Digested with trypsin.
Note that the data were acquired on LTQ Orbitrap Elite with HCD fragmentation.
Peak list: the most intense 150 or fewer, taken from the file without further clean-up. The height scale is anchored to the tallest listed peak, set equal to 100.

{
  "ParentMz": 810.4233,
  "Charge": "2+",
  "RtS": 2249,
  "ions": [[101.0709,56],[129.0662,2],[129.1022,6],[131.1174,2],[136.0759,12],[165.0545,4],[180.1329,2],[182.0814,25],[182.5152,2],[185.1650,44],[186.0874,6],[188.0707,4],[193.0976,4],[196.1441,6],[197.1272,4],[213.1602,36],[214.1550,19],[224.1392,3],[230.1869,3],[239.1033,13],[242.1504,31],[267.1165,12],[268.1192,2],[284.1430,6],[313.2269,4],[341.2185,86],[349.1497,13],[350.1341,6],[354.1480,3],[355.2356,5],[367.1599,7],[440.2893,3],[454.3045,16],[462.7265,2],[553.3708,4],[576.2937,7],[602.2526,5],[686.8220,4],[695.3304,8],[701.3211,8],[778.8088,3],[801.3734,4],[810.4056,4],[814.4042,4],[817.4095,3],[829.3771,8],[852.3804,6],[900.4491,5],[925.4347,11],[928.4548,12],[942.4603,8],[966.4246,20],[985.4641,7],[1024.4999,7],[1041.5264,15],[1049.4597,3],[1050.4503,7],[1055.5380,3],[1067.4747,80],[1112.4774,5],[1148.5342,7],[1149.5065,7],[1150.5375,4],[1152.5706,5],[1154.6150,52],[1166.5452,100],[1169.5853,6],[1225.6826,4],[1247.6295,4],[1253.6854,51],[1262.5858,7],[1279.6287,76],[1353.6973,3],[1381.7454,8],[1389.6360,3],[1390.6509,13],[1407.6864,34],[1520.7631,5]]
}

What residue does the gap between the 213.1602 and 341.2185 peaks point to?
Gap: 128.0583 | Match: glutamine (Q) | Residue mass: 128.0586

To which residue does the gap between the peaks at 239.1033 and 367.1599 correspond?
Taking the difference yields 128.0566, in agreement with glutamine (Q), residue mass 128.0586.

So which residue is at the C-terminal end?
Y = tyrosine.

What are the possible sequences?
VLQIVTNRDDVQGY 0.99

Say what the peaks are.
- 182.0814: y1 +Y
- 239.1033: y2 +G
- 367.1599: y3 +Q
- 852.3804: y7
- 966.4246: y8 +N
- 1067.4747: y9 +T
- 1166.5452: y10 +V
- 1279.6287: y11 +I
- 1407.6864: y12 +Q
- 1520.7631: y13 +L
- 213.1602: b2 +VL
- 341.2185: b3 +Q
- 454.3045: b4 +I
- 553.3708: b5 +V
- 1154.6150: b10
- 1253.6854: b11 +V
- 1381.7454: b12 +Q
- 349.1497: y3-H2O
- 350.1341: y3-NH3
- 1049.4597: y9-H2O
- 1050.4503: y9-NH3
- 1148.5342: y10-H2O
- 1390.6509: y12-NH3
- 185.1650: a2
- 313.2269: a3
- 1225.6826: a11
- 186.0874: QG internal
- 214.1550: LQ-CO internal
- 242.1504: LQ internal
- 355.2356: LQI internal
- 101.0709: imm. Q
- 136.0759: imm. Y